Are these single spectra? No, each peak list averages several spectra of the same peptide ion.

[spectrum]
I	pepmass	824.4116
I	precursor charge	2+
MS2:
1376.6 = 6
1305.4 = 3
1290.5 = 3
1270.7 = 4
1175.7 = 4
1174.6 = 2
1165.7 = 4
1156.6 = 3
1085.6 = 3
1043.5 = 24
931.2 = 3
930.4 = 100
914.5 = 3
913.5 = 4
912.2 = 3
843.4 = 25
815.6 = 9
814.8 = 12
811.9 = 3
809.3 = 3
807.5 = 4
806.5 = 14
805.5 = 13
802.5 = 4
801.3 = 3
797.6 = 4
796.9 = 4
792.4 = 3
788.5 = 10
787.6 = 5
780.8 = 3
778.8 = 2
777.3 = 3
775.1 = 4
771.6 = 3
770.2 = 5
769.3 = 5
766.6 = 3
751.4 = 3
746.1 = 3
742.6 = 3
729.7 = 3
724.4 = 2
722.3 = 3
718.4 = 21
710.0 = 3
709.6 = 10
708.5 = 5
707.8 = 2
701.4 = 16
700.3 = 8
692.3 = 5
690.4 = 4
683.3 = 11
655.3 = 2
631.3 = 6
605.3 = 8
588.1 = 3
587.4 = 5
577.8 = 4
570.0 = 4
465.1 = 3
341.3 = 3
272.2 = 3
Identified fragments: 272.2 y2; 631.3 y5; 843.4 y7; 930.4 y8; 1043.5 y9; 1156.6 y10; 1270.7 y11; 605.3 b5; 718.4 b6; 805.5 b7; 1376.6 b12; 683.3 y12-H2O^2; 587.4 b5-H2O; 701.4 b6-NH3; 788.5 b7-NH3; 690.4 a6
Rank 1: TYLNLISPDC[Carbamidomethyl]QAPR (99%)
Modified residues: carbamidomethylation on C10
Chemical formula: C71H114N20O23S
Monoisotopic mass: 1646.8086 Da
Share of listed intensity explained: 57%
From protein: Transcobalamin-2 (Tcn2, Q9R0D6)
Protein positions: 301-314
Protein's organism: Rattus norvegicus

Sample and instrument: The material is from Rattus norvegicus. Fragmentation was carried out by CID. Fragment masses are of low resolution, good to about 0.5 m/z.